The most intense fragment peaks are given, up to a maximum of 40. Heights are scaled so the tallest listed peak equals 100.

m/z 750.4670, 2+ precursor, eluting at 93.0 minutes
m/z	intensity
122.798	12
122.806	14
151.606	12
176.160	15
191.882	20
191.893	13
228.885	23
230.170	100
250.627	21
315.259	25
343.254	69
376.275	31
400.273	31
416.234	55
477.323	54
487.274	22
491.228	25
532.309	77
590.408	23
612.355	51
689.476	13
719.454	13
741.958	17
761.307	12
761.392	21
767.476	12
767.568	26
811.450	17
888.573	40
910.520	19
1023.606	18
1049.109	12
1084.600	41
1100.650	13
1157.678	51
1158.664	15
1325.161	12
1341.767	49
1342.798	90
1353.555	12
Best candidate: (tmt)-LGPDAQVITK(tmt) (very strong)
Precursor mass error: +4.6 ppm | Explained intensity: 46% | Bonds covered: 7 of 9 | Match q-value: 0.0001
Identified fragments: {"230.17": "cleaved tag", "315.26": "a1", "343.25": "b1", "376.28": "y1", "400.27": "b2", "477.32": "y2", "590.41": "y3", "612.36": "b4", "689.48": "y4", "811.45": "b6", "888.57": "y6", "910.52": "b7", "1023.61": "b8", "1100.65": "y8", "1157.68": "y9"}

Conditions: The sample analysed here came from Lacticaseibacillus rhamnosus. Sample details: strain: BS-Pro-8 (KCTC 15876BP); material: bacterial vesicles (extracellular vesicles and cell-derived vesicles, pooled); method: TMT 6-plex, nano-LC C18, Orbitrap Exploris 480; tmt channels: extracellular vesicles and cell-derived vesicles. Digestion of the proteins employed trypsin. Frag. method: HCD.